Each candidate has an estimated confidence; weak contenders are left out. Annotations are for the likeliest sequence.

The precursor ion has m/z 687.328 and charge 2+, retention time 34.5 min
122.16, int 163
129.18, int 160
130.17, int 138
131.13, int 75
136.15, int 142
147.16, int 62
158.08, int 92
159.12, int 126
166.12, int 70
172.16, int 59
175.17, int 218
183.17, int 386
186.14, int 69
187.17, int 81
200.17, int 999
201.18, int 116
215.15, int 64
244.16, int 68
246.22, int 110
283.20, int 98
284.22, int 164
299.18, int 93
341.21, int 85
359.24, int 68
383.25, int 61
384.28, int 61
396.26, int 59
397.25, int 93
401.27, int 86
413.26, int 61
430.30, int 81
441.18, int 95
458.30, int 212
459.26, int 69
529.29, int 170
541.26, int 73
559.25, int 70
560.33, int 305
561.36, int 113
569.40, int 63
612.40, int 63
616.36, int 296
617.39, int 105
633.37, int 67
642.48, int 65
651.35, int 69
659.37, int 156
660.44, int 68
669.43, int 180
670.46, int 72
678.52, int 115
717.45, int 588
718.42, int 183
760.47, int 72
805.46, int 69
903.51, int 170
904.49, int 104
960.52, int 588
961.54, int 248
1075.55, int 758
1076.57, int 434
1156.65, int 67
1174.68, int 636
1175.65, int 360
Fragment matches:
  158.08 y1-NH3
  159.12 imm. W
  172.16 a2
  175.17 y1
  183.17 b2-NH3
  200.17 b2
  299.18 b3
  359.24 y7^2
  383.25 y3-H2O
  384.28 y3-NH3
  396.26 b4-H2O
  397.25 b4-NH3
  401.27 y3
  441.18 y4-NH3
  458.30 y4
  459.26 y4 isotope
  529.29 y5
  616.36 y6
  617.39 y6 isotope
  678.52 parent-H2O^2
  717.45 y7
  718.42 y7 isotope
  903.51 y8
  904.49 y8 isotope
  960.52 y9
  961.54 y9 isotope
  1075.55 y10
  1076.57 y10 isotope
  1156.65 y11-H2O
  1174.68 y11
  1175.65 y11 isotope
Top candidate: AQVDGWTSAGPER
Assignment confidence: 0.99
Also possible: none found
Elemental formula: C58H88N18O21
Backbone bonds with an ion: 10 of 12
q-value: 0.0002
Observed mass: 1372.641 Da

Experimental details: The sample was prepared from Trypanosoma brucei. The study asks how the organizer protein RESC14 shapes protein interactions within the RNA editing substrate binding complex in Trypanosoma brucei mitochondria. RESC6 and RESC8 were TurboID-tagged in a RESC14 RNAi background, biotinylated mitochondrial proteins were pulled down with streptavidin, and the parental 29-13 cells served as the negative control. The sample: strain: procyclic form 29-13; material: mitochondrial extract; extract: streptavidin pulldown of biotinylated proteins; genotype: RESC8-TurboID, RESC14 RNAi. Cleaved with trypsin. Spectra were acquired by HCD fragmentation; the instrument was Orbitrap Fusion Lumos. Fragments were measured at unit resolution, so match them within 0.5 m/z.